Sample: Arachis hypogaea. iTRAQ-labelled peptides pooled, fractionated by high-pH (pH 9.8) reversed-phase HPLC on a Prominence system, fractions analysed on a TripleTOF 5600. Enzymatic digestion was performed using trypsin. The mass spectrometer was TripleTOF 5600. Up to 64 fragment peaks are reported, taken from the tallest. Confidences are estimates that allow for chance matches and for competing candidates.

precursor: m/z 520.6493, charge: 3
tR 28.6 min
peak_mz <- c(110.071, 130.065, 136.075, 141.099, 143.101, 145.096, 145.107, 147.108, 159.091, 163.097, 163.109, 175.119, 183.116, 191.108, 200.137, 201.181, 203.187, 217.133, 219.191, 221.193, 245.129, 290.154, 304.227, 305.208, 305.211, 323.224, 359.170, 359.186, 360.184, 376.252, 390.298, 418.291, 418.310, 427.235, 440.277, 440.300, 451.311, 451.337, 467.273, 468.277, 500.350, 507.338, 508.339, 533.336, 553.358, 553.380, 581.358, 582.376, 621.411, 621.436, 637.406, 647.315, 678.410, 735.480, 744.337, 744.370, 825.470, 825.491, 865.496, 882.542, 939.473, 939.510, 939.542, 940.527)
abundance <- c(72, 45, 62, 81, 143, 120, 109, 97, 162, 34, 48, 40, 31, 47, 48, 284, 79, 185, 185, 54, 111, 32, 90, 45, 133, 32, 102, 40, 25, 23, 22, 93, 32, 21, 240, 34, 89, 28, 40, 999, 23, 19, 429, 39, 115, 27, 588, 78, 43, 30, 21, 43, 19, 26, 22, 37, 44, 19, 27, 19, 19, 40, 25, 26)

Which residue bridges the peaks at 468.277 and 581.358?
gap=113.081; residue=leucine or isoleucine (L/I); residue mass=113.084

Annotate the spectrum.
451.311 is y(1), 508.339 is y(2), 621.411 is y(3), 735.480 is y(4), 882.542 is y(5), 468.277 is b(1), 581.358 is b(2), 678.410 is b(3), 825.491 is b(4), 939.510 is b(5), 865.496 is y(5)-NH3, 440.277 is a(1), 553.358 is a(2), 217.133 is internal PF-CO, 245.129 is internal PF, 359.170 is internal PFN, 136.075 is imm(Y), 305.211 is intact tag

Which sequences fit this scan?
{"[+304.2054]-YIPFNIGK[+304.2054]": "near certain"}

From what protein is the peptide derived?
Transposase MuDR plant domain-containing protein (Ahy_A03g016518, A0A445E3I9), residues 460 to 467; number of other genes with the same peptide: 1.

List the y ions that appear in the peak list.
y1, y2, y3, y4 and y5.

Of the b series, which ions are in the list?
b1, b2, b3, b4 and b5.